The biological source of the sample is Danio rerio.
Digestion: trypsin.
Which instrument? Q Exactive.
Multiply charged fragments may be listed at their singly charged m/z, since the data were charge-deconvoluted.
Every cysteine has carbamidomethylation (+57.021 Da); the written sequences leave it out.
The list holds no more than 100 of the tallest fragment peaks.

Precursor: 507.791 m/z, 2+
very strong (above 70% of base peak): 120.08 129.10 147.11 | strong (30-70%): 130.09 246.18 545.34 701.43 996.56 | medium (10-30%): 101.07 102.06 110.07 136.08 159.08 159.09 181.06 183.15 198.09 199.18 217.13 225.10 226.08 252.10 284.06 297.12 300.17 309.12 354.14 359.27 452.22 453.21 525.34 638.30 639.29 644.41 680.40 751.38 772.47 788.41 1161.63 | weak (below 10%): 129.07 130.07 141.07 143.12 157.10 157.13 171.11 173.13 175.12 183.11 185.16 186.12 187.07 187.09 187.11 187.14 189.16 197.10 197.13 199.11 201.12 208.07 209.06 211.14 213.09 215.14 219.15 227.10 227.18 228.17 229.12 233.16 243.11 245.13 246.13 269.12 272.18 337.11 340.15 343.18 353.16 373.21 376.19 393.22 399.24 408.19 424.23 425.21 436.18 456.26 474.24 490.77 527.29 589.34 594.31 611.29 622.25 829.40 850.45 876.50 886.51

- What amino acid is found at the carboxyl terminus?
  Residue: lysine (K).

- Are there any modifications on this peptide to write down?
  None.

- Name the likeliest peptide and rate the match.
  QNAGVWLVK, probability 99%

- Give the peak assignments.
  - 101.07: a1
- 129.07: internal AG
- 129.10: y1-H2O
- 130.09: y1-NH3
- 147.11: y1
- 157.10: internal GV
- 159.09: immonium W
- 225.10: b2-H2O
- 226.08: b2-NH3
- 228.17: y2-H2O
- 243.11: b2
- 246.18: y2
- 272.18: internal WL-CO
- 297.12: b3-NH3
- 300.17: internal WL
- 343.18: internal GVW
- 353.16: b4-H2O
- 354.14: b4-NH3
- 359.27: y3
- 399.24: internal VWL
- 452.22: b5-H2O
- 453.21: b5-NH3
- 456.26: internal GVWL
- 545.34: y4
- 638.30: b6-H2O
- 639.29: b6-NH3
- 644.41: y5
- 701.43: y6
- 751.38: b7-H2O
- 772.47: y7
- 850.45: b8-H2O
- 886.51: y8

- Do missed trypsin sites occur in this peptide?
  No missed cleavages.